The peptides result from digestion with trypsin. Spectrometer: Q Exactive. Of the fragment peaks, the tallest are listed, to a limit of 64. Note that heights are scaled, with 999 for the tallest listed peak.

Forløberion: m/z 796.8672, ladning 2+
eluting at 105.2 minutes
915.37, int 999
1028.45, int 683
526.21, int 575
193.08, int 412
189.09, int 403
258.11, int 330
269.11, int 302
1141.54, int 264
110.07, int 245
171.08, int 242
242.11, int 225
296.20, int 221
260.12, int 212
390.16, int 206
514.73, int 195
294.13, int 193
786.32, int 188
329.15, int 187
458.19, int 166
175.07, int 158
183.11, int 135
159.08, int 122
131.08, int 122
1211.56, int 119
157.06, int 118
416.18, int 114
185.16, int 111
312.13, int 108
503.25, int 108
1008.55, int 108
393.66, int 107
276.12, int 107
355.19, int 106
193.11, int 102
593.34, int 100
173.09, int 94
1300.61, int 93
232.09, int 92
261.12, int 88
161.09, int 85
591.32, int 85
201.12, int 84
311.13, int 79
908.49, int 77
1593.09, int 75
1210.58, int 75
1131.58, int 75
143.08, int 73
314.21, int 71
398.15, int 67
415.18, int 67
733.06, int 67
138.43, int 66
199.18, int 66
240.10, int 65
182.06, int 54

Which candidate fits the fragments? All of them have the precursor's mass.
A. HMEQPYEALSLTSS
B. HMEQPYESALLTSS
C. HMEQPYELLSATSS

Answer: C
Matched b and y ions stand at 8 for A, 9 for B and 11 for C.

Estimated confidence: confident
Annotation: 110.07 = immonium H, 131.08 = int. SA-28, 159.08 = int. SA, 161.09 = int. TS-28, 171.08 = int. TS-18, 173.09 = int. AT, 175.07 = y2-18, 183.11 = int. LS-18, 189.09 = int. TS, 193.08 = y2, 201.12 = int. LS, 240.10 = int. EQ-18, 242.11 = int. SAT-18, 258.11 = int. EQ, 260.12 = int. SAT, 261.12 = int. PY, 269.11 = b2, 276.12 = y3-18, 294.13 = y3, 296.20 = int. LLS-18, 314.21 = int. LLS, 390.16 = int. PYE, 398.15 = b3, 458.19 = b7^2, 503.25 = int. PYEL, 514.73 = b8^2, 526.21 = b4, 786.32 = b6, 915.37 = b7, 1028.45 = b8, 1141.54 = b9